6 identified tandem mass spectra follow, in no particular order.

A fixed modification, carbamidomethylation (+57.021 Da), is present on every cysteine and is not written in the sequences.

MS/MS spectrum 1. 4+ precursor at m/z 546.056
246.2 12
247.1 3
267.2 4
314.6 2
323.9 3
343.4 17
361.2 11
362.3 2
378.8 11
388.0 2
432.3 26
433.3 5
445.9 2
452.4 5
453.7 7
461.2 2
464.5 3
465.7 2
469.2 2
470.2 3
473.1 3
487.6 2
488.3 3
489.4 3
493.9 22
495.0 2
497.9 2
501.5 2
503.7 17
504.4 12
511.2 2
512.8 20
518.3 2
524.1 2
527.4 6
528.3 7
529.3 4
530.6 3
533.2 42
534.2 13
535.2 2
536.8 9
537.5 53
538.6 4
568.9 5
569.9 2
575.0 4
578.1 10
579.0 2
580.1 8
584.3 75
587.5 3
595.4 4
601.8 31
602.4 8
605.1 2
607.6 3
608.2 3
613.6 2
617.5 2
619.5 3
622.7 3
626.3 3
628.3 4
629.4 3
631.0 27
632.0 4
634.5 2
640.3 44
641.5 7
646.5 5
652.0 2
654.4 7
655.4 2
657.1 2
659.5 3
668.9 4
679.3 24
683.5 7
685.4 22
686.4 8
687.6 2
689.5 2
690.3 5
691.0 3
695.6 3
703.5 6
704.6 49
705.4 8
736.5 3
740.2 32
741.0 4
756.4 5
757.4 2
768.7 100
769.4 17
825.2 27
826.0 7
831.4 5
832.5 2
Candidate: KIALLDDHVALAFAGLTADAR (0.99)
Elemental formula: C98H161N27O29
Peaks accounted for: 246.2: y2; 361.2: y3; 432.3: y4; 533.2: y5; 703.5: y7; 654.4: b6; 769.4: b7; 631.0: b12²⁺; 704.6: b13²⁺; 740.2: b14²⁺; 493.9: b14³⁺; 768.7: b15²⁺; 512.8: b15³⁺; 825.2: b16²⁺; 584.3: b17³⁺; 685.4: y7-H2O or y20³⁺; 362.3: y3+i; 433.3: y4+i; 534.2: y5+i; 655.4: b6+i

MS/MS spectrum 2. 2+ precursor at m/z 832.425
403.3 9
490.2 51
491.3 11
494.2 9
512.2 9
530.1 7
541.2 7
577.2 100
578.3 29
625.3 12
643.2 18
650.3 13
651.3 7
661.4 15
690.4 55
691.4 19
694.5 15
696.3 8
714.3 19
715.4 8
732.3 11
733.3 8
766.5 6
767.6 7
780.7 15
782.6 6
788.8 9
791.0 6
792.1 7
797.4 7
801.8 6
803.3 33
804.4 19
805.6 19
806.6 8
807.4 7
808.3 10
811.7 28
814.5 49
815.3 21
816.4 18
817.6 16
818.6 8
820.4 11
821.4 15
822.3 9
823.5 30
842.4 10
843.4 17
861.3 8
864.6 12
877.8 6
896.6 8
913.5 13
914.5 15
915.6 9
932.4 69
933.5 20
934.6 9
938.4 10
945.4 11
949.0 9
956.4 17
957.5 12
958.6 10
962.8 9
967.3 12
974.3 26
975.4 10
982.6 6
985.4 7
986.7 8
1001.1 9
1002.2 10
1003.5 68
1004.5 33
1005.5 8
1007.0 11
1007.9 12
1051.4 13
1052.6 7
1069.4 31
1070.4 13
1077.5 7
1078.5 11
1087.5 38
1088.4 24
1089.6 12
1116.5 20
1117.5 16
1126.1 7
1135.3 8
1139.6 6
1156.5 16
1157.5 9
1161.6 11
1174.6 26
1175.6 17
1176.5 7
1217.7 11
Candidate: EDTTTLAEILSSIDR (0.99)
Elemental formula: C69H118N18O29
Peaks accounted for: 403.3: y3; 490.2: y4; 577.2: y5; 690.4: y6; 803.3: y7; 932.4: y8; 1003.5: y9; 1116.5: y10; 1217.7: y11; 661.4: b6; 732.3: b7; 861.3: b8; 974.3: b9; 1087.5: b10; 1174.6: b11; 985.4: y9-H2O; 530.1: b5-H2O; 643.2: b6-H2O; 714.3: b7-H2O; 956.4: b9-H2O; 1069.4: b10-H2O; 1156.5: b11-H2O; 823.5: prec-H2O²⁺; 491.3: y4+i; 578.3: y5+i; 691.4: y6+i; 715.4: b7-H2O+i; 804.4: y7+i; 933.5: y8+i; 957.5: b9-H2O+i; 975.4: b9+i; 1004.5: y9+i; 1070.4: b10-H2O+i; 1088.4: b10+i; 1117.5: y10+i; 1157.5: b11-H2O+i; 1175.6: b11+i

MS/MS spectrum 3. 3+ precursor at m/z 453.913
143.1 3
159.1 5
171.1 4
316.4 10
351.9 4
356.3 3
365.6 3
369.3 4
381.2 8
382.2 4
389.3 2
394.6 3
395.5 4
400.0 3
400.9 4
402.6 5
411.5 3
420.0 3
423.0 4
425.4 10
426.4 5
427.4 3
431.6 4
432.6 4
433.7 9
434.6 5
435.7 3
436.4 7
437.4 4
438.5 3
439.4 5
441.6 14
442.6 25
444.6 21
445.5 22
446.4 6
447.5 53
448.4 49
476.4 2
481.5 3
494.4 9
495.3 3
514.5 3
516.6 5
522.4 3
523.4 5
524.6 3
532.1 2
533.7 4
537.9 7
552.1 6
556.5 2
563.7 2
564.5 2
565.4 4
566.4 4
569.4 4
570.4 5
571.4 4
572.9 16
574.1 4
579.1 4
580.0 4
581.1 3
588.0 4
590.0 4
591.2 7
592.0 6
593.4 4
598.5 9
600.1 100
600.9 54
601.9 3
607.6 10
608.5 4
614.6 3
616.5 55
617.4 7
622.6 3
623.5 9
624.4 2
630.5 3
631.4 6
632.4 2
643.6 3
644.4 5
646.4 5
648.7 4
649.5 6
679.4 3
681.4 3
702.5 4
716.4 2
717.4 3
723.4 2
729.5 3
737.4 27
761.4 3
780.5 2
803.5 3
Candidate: KGEELTAHLSFK (0.99)
Elemental formula: C61H98N16O19; Protein's organism: Magallana gigas
Peaks accounted for: 494.4: y4; 631.4: y5; 316.4: y5²⁺; 702.5: y6; 803.5: y7; 616.5: y11²⁺; 729.5: b7; 433.7: b8²⁺; 598.5: b11-H2O²⁺; 607.6: b11²⁺ or y11-H2O²⁺; 495.3: y4+i; 632.4: y5+i

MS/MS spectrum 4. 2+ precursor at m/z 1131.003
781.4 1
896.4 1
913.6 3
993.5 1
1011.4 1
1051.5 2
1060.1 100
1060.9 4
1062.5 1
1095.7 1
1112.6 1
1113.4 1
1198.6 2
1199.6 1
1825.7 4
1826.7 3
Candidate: AAPPVPDQVDEMDDLYDNTR (0.90)
Elemental formula: C95H145N25O37S
Peaks accounted for: 781.4: y6; 896.4: y7; 1011.4: y8; 1825.7: y15; 913.6: y15²⁺; 1060.1: y18²⁺; 1826.7: y15+i

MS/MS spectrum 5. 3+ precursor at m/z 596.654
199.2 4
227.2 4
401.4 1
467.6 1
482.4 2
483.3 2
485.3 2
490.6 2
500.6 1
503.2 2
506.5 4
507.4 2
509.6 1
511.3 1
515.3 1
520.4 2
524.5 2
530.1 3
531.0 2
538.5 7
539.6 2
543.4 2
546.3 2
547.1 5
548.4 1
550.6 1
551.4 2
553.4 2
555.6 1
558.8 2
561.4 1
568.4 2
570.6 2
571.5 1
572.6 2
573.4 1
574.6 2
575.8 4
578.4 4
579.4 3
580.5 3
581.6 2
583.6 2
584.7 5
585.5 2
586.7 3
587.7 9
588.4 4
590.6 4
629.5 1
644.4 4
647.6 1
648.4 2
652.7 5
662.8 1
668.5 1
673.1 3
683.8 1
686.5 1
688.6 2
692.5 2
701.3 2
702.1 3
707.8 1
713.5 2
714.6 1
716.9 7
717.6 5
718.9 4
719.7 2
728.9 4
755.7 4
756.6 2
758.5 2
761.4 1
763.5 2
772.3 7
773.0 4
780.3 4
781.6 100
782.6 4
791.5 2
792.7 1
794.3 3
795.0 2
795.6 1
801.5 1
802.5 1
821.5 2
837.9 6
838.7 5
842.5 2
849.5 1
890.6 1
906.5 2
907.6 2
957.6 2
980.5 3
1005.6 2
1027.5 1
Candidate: LLEELDGKELQEIMK (0.99)
Elemental formula: C78H134N18O27S
Peaks accounted for: 520.4: y4; 648.4: y5; 538.5: y9²⁺; 716.9: y12²⁺; 781.6: y13²⁺; 837.9: y14²⁺; 227.2: b2; 821.5: b14²⁺; 587.7: y10-NH3²⁺; 199.2: a2

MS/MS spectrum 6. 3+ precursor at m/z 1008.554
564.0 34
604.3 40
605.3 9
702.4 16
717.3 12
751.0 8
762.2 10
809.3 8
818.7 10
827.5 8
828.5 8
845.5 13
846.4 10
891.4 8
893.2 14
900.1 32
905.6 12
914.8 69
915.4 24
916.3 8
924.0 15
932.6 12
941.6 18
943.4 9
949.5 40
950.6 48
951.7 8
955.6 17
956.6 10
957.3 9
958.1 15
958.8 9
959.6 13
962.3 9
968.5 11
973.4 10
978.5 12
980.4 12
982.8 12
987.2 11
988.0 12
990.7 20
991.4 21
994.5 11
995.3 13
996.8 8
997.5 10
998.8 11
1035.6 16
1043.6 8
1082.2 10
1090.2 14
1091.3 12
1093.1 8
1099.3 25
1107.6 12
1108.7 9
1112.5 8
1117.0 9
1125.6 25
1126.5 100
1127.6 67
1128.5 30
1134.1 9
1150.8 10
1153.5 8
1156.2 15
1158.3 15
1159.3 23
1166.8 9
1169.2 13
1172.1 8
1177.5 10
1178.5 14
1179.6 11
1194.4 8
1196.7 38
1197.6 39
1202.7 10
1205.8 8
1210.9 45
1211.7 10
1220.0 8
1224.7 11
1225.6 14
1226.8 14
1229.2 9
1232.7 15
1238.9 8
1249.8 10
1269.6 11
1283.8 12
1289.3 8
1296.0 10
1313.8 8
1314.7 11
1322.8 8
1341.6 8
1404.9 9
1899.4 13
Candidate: TSLGEILLQGLAPDGGLYVPALQIPCLSK (0.90)
Elemental formula: C137H227N33O41S
Peaks accounted for: 604.3: y5; 717.3: y6; 845.5: y7; 1126.5: y10; 564.0: y10²⁺; 1225.6: y11; 914.8: y17²⁺; 1099.3: y21²⁺; 827.5: b8; 955.6: b9; 1125.6: b11; 1196.7: b12; 762.2: b16²⁺; 818.7: b17²⁺; 900.1: b18²⁺; 949.5: b19²⁺; 1210.9: b24²⁺; 1107.6: b11-H2O; 1090.2: b22²⁺ or y21-H2O²⁺; 605.3: y5+i; 956.6: b9+i; 1127.6: y10+i

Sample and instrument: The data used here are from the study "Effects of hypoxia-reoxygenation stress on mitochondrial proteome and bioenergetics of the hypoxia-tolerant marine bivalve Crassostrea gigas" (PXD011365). Taxonomy: Magallana gigas. The enzyme used for digestion was trypsin. Fragment m/z values are accurate only to about 0.5.